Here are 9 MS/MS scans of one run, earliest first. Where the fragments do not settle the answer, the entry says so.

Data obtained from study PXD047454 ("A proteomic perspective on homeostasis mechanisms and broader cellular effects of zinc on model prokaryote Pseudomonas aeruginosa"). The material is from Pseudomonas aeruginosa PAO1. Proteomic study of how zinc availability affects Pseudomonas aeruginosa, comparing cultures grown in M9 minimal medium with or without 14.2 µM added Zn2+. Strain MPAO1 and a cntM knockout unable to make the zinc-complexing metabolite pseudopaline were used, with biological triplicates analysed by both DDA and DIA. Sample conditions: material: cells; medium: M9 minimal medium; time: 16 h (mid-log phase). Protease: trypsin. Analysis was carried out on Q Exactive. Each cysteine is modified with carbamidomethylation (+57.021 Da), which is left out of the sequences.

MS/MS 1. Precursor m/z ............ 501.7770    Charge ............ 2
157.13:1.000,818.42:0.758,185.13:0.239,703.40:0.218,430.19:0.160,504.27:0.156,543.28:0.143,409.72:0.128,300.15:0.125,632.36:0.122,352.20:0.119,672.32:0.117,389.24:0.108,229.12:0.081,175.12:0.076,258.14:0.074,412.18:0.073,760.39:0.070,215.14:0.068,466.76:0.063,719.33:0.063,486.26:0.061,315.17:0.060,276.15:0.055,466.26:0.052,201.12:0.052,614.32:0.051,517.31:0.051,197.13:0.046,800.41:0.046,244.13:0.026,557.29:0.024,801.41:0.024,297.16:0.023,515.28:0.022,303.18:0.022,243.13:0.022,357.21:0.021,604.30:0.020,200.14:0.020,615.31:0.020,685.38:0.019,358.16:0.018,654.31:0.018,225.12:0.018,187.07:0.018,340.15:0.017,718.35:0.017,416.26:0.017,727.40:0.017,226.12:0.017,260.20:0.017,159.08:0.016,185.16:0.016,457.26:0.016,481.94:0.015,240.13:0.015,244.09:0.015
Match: AIDAKDLEK (confidence 99%)
Intensity explained: 80%
Taxon: Pseudomonas aeruginosa
Assigned peaks:
157.13:1.000 = a2,818.42:0.758 = y7,185.13:0.239 = b2,703.40:0.218 = y6,430.19:0.160 = DAKD internal,504.27:0.156 = y4,543.28:0.143 = unassigned,409.72:0.128 = y7++,300.15:0.125 = b3,632.36:0.122 = y5,352.20:0.119 = y6++,672.32:0.117 = unassigned,389.24:0.108 = y3,229.12:0.081 = ID internal,175.12:0.076 = unassigned,258.14:0.074 = y2-H2O,412.18:0.073 = unassigned,760.39:0.070 = unassigned,215.14:0.068 = LE-CO internal,466.76:0.063 = unassigned,719.33:0.063 = unassigned,486.26:0.061 = y4-H2O,315.17:0.060 = DAK internal,276.15:0.055 = y2,466.26:0.052 = y8++,201.12:0.052 = ID-CO internal,614.32:0.051 = b6,517.31:0.051 = unassigned,197.13:0.046 = unassigned,800.41:0.046 = y7-H2O,244.13:0.026 = KD internal,557.29:0.024 = unassigned,801.41:0.024 = y7-NH3,297.16:0.023 = unassigned,515.28:0.022 = unassigned,303.18:0.022 = unassigned,243.13:0.022 = LE internal,357.21:0.021 = KDL internal,604.30:0.020 = unassigned,200.14:0.020 = AK internal,615.31:0.020 = unassigned,685.38:0.019 = y6-H2O,358.16:0.018 = DLE internal,654.31:0.018 = unassigned,225.12:0.018 = LE-H2O internal,187.07:0.018 = DA internal,340.15:0.017 = DLE-H2O internal,718.35:0.017 = unassigned,416.26:0.017 = unassigned,727.40:0.017 = b7,226.12:0.017 = unassigned,260.20:0.017 = unassigned,159.08:0.016 = DA-CO internal,185.16:0.016 = unassigned,457.26:0.016 = y8-H2O++,481.94:0.015 = unassigned,240.13:0.015 = unassigned,244.09:0.015 = unassigned

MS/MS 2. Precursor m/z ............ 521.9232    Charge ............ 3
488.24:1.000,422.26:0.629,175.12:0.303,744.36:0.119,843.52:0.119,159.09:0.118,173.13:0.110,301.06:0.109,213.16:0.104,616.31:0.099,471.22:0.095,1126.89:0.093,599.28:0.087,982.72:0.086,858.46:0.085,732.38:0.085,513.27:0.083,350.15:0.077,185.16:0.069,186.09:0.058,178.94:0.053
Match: ATYWLGQGAQPSER (confidence 90%)
Intensity explained: 55%
Taxon: Pseudomonas aeruginosa
Assigned peaks:
488.24:1.000 = y4,422.26:0.629 = unassigned,175.12:0.303 = y1,744.36:0.119 = y7,843.52:0.119 = unassigned,159.09:0.118 = imm. W,173.13:0.110 = unassigned,301.06:0.109 = unassigned,213.16:0.104 = unassigned,616.31:0.099 = y5,471.22:0.095 = y4-NH3,1126.89:0.093 = unassigned,599.28:0.087 = y5-NH3,982.72:0.086 = unassigned,858.46:0.085 = unassigned,732.38:0.085 = unassigned,513.27:0.083 = unassigned,350.15:0.077 = YW internal,185.16:0.069 = unassigned,186.09:0.058 = GQ internal,178.94:0.053 = unassigned

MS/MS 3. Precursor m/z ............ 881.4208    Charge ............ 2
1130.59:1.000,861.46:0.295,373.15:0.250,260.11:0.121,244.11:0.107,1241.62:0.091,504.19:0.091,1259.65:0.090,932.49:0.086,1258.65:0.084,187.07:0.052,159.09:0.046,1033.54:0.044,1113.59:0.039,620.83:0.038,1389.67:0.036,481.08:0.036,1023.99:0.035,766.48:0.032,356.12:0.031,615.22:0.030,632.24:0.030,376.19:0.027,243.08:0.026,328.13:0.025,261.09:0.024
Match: WGEMQPTAPVFAAGGSR (confidence 99%)
Intensity explained: 93%
Taxon: Pseudomonas aeruginosa
Assigned peaks:
1130.59:1.000 = y12,861.46:0.295 = y9,373.15:0.250 = b3,260.11:0.121 = MQ internal,244.11:0.107 = b2,1241.62:0.091 = y13-NH3,504.19:0.091 = b4,1259.65:0.090 = y13 M+1,932.49:0.086 = y10,1258.65:0.084 = y13,187.07:0.052 = GE internal,159.09:0.046 = imm. W,1033.54:0.044 = y11,1113.59:0.039 = unassigned,620.83:0.038 = y13-H2O++,1389.67:0.036 = y14,481.08:0.036 = unassigned,1023.99:0.035 = unassigned,766.48:0.032 = unassigned,356.12:0.031 = unassigned,615.22:0.030 = b5-NH3,632.24:0.030 = b5,376.19:0.027 = y4,243.08:0.026 = EM-H2O internal,328.13:0.025 = unassigned,261.09:0.024 = EM internal

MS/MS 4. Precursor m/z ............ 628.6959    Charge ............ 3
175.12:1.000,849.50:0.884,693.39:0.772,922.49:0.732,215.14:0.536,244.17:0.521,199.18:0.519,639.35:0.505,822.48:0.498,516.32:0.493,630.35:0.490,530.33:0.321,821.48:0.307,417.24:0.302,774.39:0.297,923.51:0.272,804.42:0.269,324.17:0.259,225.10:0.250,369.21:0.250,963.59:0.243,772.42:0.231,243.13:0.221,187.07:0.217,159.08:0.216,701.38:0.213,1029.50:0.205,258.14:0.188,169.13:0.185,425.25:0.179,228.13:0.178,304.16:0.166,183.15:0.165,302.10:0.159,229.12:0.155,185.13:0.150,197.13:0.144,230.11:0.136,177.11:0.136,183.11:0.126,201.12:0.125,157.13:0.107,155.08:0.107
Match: GATGRPVPLLTQYLLER (confidence 99%)
Intensity explained: 39%
Taxon: Pseudomonas aeruginosa
Assigned peaks:
175.12:1.000 = y1,849.50:0.884 = b9,693.39:0.772 = y5,922.49:0.732 = y7,215.14:0.536 = unassigned,244.17:0.521 = unassigned,199.18:0.519 = unassigned,639.35:0.505 = b7,822.48:0.498 = unassigned,516.32:0.493 = unassigned,630.35:0.490 = unassigned,530.33:0.321 = y4,821.48:0.307 = unassigned,417.24:0.302 = y3,774.39:0.297 = unassigned,923.51:0.272 = unassigned,804.42:0.269 = y6-NH3,324.17:0.259 = unassigned,225.10:0.250 = unassigned,369.21:0.250 = unassigned,963.59:0.243 = unassigned,772.42:0.231 = unassigned,243.13:0.221 = unassigned,187.07:0.217 = unassigned,159.08:0.216 = unassigned,701.38:0.213 = unassigned,1029.50:0.205 = unassigned,258.14:0.188 = unassigned,169.13:0.185 = unassigned,425.25:0.179 = b9++,228.13:0.178 = unassigned,304.16:0.166 = y2,183.15:0.165 = unassigned,302.10:0.159 = unassigned,229.12:0.155 = unassigned,185.13:0.150 = unassigned,197.13:0.144 = unassigned,230.11:0.136 = b3,177.11:0.136 = unassigned,183.11:0.126 = unassigned,201.12:0.125 = unassigned,157.13:0.107 = unassigned,155.08:0.107 = unassigned

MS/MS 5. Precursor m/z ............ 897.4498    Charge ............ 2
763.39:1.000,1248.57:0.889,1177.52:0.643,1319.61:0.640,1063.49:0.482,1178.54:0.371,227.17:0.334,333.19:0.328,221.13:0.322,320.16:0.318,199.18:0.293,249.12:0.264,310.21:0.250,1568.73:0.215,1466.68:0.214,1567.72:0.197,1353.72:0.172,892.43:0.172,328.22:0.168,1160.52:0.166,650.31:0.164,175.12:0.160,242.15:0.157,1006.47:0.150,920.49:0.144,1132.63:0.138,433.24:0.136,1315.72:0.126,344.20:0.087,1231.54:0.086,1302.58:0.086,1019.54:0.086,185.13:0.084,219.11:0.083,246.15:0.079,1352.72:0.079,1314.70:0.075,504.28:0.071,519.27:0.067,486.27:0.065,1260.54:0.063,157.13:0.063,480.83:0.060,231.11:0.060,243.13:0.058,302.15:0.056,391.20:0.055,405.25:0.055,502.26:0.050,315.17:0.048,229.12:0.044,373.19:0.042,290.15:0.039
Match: LLTFAANGNEPFWSAR (confidence 99%)
Intensity explained: 78%
Taxon: Pseudomonas aeruginosa
Assigned peaks:
763.39:1.000 = y6,1248.57:0.889 = y11,1177.52:0.643 = y10,1319.61:0.640 = y12,1063.49:0.482 = y9,1178.54:0.371 = unassigned,227.17:0.334 = b2,333.19:0.328 = y3,221.13:0.322 = TF-CO internal,320.16:0.318 = TFA internal,199.18:0.293 = a2,249.12:0.264 = TF internal,310.21:0.250 = b3-H2O,1568.73:0.215 = y14 M+1,1466.68:0.214 = y13,1567.72:0.197 = y14,1353.72:0.172 = unassigned,892.43:0.172 = y7,328.22:0.168 = b3,1160.52:0.166 = y10-NH3,650.31:0.164 = unassigned,175.12:0.160 = y1,242.15:0.157 = unassigned,1006.47:0.150 = y8,920.49:0.144 = unassigned,1132.63:0.138 = unassigned,433.24:0.136 = LTFA internal,1315.72:0.126 = unassigned,344.20:0.087 = unassigned,1231.54:0.086 = y11-NH3,1302.58:0.086 = y12-NH3,1019.54:0.086 = unassigned,185.13:0.084 = unassigned,219.11:0.083 = FA internal,246.15:0.079 = y2,1352.72:0.079 = unassigned,1314.70:0.075 = unassigned,504.28:0.071 = unassigned,519.27:0.067 = y4,486.27:0.065 = unassigned,1260.54:0.063 = unassigned,157.13:0.063 = unassigned,480.83:0.060 = unassigned,231.11:0.060 = TF-H2O internal,243.13:0.058 = unassigned,302.15:0.056 = TFA-H2O internal,391.20:0.055 = TFAA internal,405.25:0.055 = unassigned,502.26:0.050 = unassigned,315.17:0.048 = y3-H2O,229.12:0.044 = unassigned,373.19:0.042 = unassigned,290.15:0.039 = FAA internal

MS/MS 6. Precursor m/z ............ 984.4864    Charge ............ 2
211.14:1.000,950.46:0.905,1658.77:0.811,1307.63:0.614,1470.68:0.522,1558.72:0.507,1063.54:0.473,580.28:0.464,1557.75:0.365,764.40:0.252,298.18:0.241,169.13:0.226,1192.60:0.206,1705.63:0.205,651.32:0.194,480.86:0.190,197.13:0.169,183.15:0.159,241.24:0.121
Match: LPVTSYDELGELAGSFNR (confidence 99%)
Intensity explained: 82%
Taxon: Pseudomonas aeruginosa
Assigned peaks:
211.14:1.000 = b2,950.46:0.905 = y9,1658.77:0.811 = y15,1307.63:0.614 = y12,1470.68:0.522 = y13,1558.72:0.507 = unassigned,1063.54:0.473 = y10,580.28:0.464 = y5,1557.75:0.365 = unassigned,764.40:0.252 = y7,298.18:0.241 = PVT internal,169.13:0.226 = PV-CO internal,1192.60:0.206 = y11,1705.63:0.205 = unassigned,651.32:0.194 = y6,480.86:0.190 = unassigned,197.13:0.169 = PV internal,183.15:0.159 = a2,241.24:0.121 = unassigned

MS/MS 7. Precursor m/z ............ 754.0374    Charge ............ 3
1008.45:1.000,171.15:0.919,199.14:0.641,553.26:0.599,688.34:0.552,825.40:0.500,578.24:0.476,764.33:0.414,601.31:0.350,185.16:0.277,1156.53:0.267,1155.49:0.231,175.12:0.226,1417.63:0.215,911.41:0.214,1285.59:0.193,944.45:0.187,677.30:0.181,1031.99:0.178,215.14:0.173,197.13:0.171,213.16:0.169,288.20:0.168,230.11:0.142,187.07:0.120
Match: VVITATQMMESMIHSPMPTR (confidence 90%)
Intensity explained: 53%
Taxon: Pseudomonas aeruginosa
Assigned peaks:
1008.45:1.000 = unassigned,171.15:0.919 = a2,199.14:0.641 = b2,553.26:0.599 = unassigned,688.34:0.552 = y6,825.40:0.500 = y7,578.24:0.476 = unassigned,764.33:0.414 = unassigned,601.31:0.350 = y5,185.16:0.277 = VI-CO internal,1156.53:0.267 = unassigned,1155.49:0.231 = unassigned,175.12:0.226 = y1,1417.63:0.215 = unassigned,911.41:0.214 = unassigned,1285.59:0.193 = y11,944.45:0.187 = b17++,677.30:0.181 = unassigned,1031.99:0.178 = unassigned,215.14:0.173 = IT internal,197.13:0.171 = IT-H2O internal,213.16:0.169 = VI internal,288.20:0.168 = unassigned,230.11:0.142 = TQ internal,187.07:0.120 = unassigned
Likely interfering peptide: DAFM(+15.99)LHYNFPPFSVGECGR (3+, m/z 754.00): b2 187.07, y5 578.24, y6 677.30, y7 764.33, y9 1008.45, b9 1155.49

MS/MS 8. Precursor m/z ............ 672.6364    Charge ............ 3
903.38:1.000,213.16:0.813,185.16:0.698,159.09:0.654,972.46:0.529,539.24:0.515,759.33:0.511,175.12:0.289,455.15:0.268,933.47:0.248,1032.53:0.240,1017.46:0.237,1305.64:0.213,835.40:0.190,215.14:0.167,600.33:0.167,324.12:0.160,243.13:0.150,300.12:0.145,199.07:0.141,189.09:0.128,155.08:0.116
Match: ENGGDLVWELGSGYFGCR (confidence 60%)
Assigned peaks:
903.38:1.000 = y8,213.16:0.813 = LV internal,185.16:0.698 = LV-CO internal,159.09:0.654 = imm. W,972.46:0.529 = unassigned,539.24:0.515 = y4,759.33:0.511 = y6,175.12:0.289 = y1,455.15:0.268 = b5-H2O,933.47:0.248 = unassigned,1032.53:0.240 = unassigned,1017.46:0.237 = unassigned,1305.64:0.213 = unassigned,835.40:0.190 = unassigned,215.14:0.167 = EL-CO internal,600.33:0.167 = unassigned,324.12:0.160 = unassigned,243.13:0.150 = EL internal,300.12:0.145 = unassigned,199.07:0.141 = unassigned,189.09:0.128 = unassigned,155.08:0.116 = unassigned

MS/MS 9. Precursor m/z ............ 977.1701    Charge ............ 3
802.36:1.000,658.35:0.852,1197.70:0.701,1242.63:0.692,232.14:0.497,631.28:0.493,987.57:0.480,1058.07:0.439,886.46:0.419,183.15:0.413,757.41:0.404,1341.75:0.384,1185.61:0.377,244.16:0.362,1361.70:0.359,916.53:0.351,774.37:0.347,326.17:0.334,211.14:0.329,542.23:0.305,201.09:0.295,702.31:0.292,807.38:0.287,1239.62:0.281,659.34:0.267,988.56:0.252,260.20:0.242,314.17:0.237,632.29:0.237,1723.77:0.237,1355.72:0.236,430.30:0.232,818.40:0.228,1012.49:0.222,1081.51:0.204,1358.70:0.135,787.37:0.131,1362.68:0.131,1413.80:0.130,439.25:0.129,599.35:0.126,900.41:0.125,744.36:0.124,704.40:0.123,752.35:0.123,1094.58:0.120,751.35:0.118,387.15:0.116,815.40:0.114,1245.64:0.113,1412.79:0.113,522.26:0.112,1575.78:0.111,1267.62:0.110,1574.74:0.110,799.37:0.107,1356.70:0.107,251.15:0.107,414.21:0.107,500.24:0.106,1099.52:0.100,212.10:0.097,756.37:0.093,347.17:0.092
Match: AEIMDAIAPGGLGGTYAGSPIACAAALAVLK (confidence 90%)
Intensity explained: 30%
Taxon: Pseudomonas aeruginosa
Assigned peaks:
802.36:1.000 = unassigned,658.35:0.852 = unassigned,1197.70:0.701 = y12,1242.63:0.692 = unassigned,232.14:0.497 = unassigned,631.28:0.493 = b6,987.57:0.480 = y10,1058.07:0.439 = y23++,886.46:0.419 = unassigned,183.15:0.413 = unassigned,757.41:0.404 = unassigned,1341.75:0.384 = y14,1185.61:0.377 = unassigned,244.16:0.362 = unassigned,1361.70:0.359 = unassigned,916.53:0.351 = y9,774.37:0.347 = unassigned,326.17:0.334 = unassigned,211.14:0.329 = unassigned,542.23:0.305 = b5-H2O,201.09:0.295 = b2,702.31:0.292 = unassigned,807.38:0.287 = unassigned,1239.62:0.281 = unassigned,659.34:0.267 = unassigned,988.56:0.252 = unassigned,260.20:0.242 = y2,314.17:0.237 = b3,632.29:0.237 = unassigned,1723.77:0.237 = unassigned,1355.72:0.236 = unassigned,430.30:0.232 = y4,818.40:0.228 = unassigned,1012.49:0.222 = unassigned,1081.51:0.204 = unassigned,1358.70:0.135 = unassigned,787.37:0.131 = unassigned,1362.68:0.131 = unassigned,1413.80:0.130 = y15 M+1,439.25:0.129 = unassigned,599.35:0.126 = y12++,900.41:0.125 = unassigned,744.36:0.124 = b7,704.40:0.123 = unassigned,752.35:0.123 = unassigned,1094.58:0.120 = unassigned,751.35:0.118 = unassigned,387.15:0.116 = unassigned,815.40:0.114 = b8,1245.64:0.113 = unassigned,1412.79:0.113 = y15,522.26:0.112 = unassigned,1575.78:0.111 = unassigned,1267.62:0.110 = unassigned,1574.74:0.110 = unassigned,799.37:0.107 = unassigned,1356.70:0.107 = y29-NH3++,251.15:0.107 = unassigned,414.21:0.107 = unassigned,500.24:0.106 = unassigned,1099.52:0.100 = unassigned,212.10:0.097 = PGG internal,756.37:0.093 = unassigned,347.17:0.092 = unassigned